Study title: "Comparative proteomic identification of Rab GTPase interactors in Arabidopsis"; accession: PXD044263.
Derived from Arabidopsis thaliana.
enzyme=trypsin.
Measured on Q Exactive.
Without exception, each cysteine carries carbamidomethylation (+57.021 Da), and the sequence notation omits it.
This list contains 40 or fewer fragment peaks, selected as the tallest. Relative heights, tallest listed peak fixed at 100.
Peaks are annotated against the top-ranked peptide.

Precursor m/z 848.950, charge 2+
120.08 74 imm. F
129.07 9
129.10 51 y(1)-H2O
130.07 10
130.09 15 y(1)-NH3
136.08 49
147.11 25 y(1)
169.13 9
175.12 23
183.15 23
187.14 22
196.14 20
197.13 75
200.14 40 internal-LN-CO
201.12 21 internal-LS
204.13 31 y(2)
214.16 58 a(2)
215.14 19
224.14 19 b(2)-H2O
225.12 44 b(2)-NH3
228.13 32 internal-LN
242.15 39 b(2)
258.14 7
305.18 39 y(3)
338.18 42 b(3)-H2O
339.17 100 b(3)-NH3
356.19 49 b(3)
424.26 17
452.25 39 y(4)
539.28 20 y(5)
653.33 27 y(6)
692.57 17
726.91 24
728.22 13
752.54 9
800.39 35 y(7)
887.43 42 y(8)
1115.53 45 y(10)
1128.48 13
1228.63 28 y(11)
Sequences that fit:
- QLNILDLSFNSFTGK (firm)
Elemental formula: C77H121N19O24; Theoretical neutral mass: 1695.8832 Da; Neutral mass: 1695.885 Da